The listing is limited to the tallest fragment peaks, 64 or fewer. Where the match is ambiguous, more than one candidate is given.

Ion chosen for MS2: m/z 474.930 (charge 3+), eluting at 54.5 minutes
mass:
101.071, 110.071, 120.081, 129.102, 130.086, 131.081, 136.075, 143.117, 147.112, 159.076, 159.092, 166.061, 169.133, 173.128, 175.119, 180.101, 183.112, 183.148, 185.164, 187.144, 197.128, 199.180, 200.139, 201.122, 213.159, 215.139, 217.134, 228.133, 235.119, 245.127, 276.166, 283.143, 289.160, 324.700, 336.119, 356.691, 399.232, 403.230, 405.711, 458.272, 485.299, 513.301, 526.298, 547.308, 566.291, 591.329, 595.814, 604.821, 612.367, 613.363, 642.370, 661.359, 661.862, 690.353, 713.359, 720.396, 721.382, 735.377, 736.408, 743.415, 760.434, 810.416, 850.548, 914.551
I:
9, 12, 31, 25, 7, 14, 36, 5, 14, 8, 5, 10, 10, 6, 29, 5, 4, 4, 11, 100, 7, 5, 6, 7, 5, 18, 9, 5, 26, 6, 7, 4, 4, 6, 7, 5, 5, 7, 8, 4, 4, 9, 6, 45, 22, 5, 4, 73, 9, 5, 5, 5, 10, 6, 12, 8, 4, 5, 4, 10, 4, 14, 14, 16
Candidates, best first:
  TIDGYLTGITGRR 0.90
Mods: none
Chemical formula: C61H103N19O20
Monoisotopic mass: 1421.7627 Da
Bonds covered: 5 of 12
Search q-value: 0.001
Residues the ladder does not order: G4-L6, T7-R12
Peak annotations: 187.144: a2 | 604.821: y11^2+ | 547.308: y10^2+ | 136.075: imm Y | 175.119: y1 | 215.139: b2 | 131.081: int. TG-CO | 743.415: y7-NH3 | 159.076: int. TG | 336.119: int. DGY | 197.128: b2-H2O | 661.359: y12^2+ | 642.370: y6-NH3 | 595.814: y11-H2O^2+ | 760.434: y7

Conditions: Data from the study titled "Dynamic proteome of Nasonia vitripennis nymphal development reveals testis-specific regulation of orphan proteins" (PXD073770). Species sampled: Nasonia vitripennis. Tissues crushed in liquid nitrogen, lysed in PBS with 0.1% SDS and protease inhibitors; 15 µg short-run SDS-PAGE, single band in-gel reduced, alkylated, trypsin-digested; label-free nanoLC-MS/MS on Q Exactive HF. enzyme=trypsin. The instrument was Q Exactive HF.